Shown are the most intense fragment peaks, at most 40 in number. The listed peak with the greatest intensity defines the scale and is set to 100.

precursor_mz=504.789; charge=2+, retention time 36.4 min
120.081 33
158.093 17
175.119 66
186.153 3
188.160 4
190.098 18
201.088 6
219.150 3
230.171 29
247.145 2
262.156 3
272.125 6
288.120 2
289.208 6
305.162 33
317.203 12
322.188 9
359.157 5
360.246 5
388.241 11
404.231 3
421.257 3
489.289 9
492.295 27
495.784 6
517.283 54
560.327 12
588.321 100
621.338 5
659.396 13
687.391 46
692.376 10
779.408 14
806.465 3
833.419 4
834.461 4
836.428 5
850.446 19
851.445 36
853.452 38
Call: [TMT6plex]-SAEAVFR (very high, 99%)
Formula: C42[13C]4H74N11[15N]O13
Matched intensity: 78%
Taxon: Drosophila melanogaster
Observed mass: 1007.563 Da
Fragment matches:
175.119	y1+
322.188	y2+
421.257	y3+
492.295	y4+
621.338	y5+
692.376	y6+
317.203	b1+
388.241	b2+
517.283	b3+
588.321	b4+
687.391	b5+
834.461	b6+
158.093	y1-NH3+
305.162	y2-NH3+
404.231	y3-NH3+
289.208	a1+
360.246	a2+
489.289	a3+
560.327	a4+
659.396	a5+
806.465	a6+
495.784	parent-H2O++
201.088	AE internal
219.150	VF-CO internal
247.145	VF internal
272.125	AEA internal
120.081	imm(F)
230.171	tag ion

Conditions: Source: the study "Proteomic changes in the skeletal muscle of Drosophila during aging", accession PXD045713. Origin (species): Drosophila melanogaster. Experimental condition: run type: fraction series; strain: w1118; material: thorax (skeletal muscle), male; mixed conditions: age 1 week and 8 weeks; fraction: 15. The protein sample was treated with trypsin for digestion. These are HCD spectra acquired on Orbitrap Fusion.